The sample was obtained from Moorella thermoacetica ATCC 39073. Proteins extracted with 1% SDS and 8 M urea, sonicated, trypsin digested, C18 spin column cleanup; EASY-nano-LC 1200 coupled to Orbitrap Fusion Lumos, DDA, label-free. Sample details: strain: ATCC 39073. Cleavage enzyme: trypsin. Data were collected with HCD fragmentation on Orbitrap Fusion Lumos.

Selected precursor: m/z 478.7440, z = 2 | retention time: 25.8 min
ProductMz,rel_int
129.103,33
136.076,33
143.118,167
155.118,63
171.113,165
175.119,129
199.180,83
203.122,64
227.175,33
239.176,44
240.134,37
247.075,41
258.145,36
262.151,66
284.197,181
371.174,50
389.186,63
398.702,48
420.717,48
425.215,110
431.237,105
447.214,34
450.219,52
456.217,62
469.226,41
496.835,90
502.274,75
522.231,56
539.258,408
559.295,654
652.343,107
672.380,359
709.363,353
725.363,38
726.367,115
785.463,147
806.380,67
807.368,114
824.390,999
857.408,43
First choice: VMYISSEK, good
Modifications: none; Precursor error: +5.2 ppm; Explained intensity: 7%; Bonds covered: 3 of 7; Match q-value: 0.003; Observed mass: 955.473 Da; Residues whose order the peaks leave open: Y3-I4, S5-K8
Marked peaks:
450.219,y4
726.367,y6
857.408,y7
129.103,y1-H2O
258.145,y2-H2O
203.122,a2
136.076,immonium Y
Likely interfering peptide: AVILGAGGAAR, 2+, precursor 478.29. Ions: b2 171.113, y1 175.119, b3 284.197, y5 431.237, y6 502.274, y7 559.295, y8 672.380, y9 785.463